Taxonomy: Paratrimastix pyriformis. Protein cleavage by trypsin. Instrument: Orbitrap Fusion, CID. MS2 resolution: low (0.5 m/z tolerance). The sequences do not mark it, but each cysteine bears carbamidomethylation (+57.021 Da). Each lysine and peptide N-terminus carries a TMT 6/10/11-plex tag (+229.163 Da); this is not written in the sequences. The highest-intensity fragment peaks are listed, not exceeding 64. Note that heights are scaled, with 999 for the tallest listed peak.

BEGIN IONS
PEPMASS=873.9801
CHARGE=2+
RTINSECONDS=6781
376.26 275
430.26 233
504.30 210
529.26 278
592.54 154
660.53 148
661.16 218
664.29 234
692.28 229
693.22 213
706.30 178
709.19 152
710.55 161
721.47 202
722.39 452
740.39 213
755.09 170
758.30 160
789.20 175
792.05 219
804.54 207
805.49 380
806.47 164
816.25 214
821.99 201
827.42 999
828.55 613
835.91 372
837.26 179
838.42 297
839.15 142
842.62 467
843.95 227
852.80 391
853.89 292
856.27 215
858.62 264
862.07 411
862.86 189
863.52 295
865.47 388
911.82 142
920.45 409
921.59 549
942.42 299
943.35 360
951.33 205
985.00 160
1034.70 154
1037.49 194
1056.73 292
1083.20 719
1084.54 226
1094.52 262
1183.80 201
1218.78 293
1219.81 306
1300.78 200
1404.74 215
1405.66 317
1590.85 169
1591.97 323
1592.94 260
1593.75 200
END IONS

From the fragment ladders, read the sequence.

Precursor m/z 873.9801, charge 2+, neutral mass 1745.946 Da.

The y ladder begins at 19.018 (water plus a proton) and is read from the C-terminus:
y1 376.26: +357.24 = K(+229.16)
y2 504.30: +128.04 = Q
y3 664.29: +159.99 = C(+57.02)
y4 827.42: +163.13 = Y
y5 942.42: +115.00 = D
y 1404.74: +462.32 = unidentified residues
From the last y ion to the whole peptide (MH+): 342.21 = L/I with the terminal +229.16

The b-ion series, read from the N-terminus, with a start of 1.007 (one proton):
b2 430.26: +429.25 = a gap, perhaps A + E, or L/I + S, or T + V, after taking off the terminal +229.16
b3 529.26: +99.00 = V
b4 692.28: +163.02 = Y
b5 805.49: +113.21 = L/I
b6 920.45: +114.96 = D

The complement of y 1404.74 lies 87.04 from b 430.26: S

The sequence assigned to this spectrum is LSVYLDYCQK, and its computed mass is 1745.943 Da. The ladders do not distinguish L from I.

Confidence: very high, 99%
Explained peaks: 376.26 y1 | 430.26 b2 | 504.30 y2 | 529.26 b3 | 664.29 y3 | 692.28 b4 | 805.49 b5 | 806.47 b5 M+1 | 827.42 y4 | 828.55 y4 M+1 | 920.45 b6 | 942.42 y5 | 1037.49 y6-H2O | 1404.74 y9